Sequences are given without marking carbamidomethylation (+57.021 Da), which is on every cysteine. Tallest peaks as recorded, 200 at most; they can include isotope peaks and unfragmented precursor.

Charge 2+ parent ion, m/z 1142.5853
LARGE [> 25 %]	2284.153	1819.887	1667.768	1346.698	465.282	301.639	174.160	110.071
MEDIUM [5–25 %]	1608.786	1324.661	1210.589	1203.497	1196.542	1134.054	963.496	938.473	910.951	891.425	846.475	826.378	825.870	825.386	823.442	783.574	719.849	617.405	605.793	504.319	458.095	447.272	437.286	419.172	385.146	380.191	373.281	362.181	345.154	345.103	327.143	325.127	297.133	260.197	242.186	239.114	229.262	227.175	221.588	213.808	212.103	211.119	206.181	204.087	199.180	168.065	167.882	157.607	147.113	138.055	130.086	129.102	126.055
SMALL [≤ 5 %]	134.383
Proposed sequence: IITHPNFN[+0.9840]GNTLDNDIMLIK
Confidence in the match: 99%
Other candidates: none in contention
Modifications: deamidation on N8; Calculated monoisotopic mass: 2283.1569 Da; Precursor error: -0.4 ppm; Cleavages seen: 12 of 19; Protein: Trypsin (P00761); Organism: Sus scrofa; Measured neutral mass: 2283.156 Da
Fragment annotation: b(15) at 1667.768, p at 2284.153, y(16) at 1819.887, immonium H at 110.071, b(4) at 465.282, y(12) at 1346.698, y(1)-H2O at 129.102, y(2) at 260.197, int(TH-CO) at 211.119, y(7) at 846.475, y(1) at 147.113, a(4) at 437.286, y(4) at 504.319, b(15)-NH3²⁺ at 825.870, y(3) at 373.281, b(8) at 938.473, y(5) at 617.405, b(15)-NH3²⁺ 13C at 826.378, int(DND) at 345.103, b(7) at 823.442, b(2) at 227.175, b(15)-H2O²⁺ at 825.386, b(13)²⁺ at 719.849, int(TH) at 239.114, a(2) at 199.180, y(2)-H2O at 242.186, y(1)-NH3 at 130.086, b(11) at 1210.589, b(11)²⁺ at 605.793, y(14) at 1608.786, b(4)-H2O at 447.272, int(PN) at 212.103

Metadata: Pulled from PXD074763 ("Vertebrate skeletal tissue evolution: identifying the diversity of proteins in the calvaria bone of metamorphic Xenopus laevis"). The analysed material came from Xenopus laevis. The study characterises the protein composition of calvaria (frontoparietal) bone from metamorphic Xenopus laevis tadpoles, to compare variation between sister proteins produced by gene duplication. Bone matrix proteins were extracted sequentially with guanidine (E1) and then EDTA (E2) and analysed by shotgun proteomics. Sample conditions: material: calvaria bone (frontoparietal); time: stage NF60 (metamorphic tadpole). The proteins had been digested by trypsin. Run on Q Exactive HF-X. Fragment peaks have been charge-reduced to 1+ wherever their charge could be determined.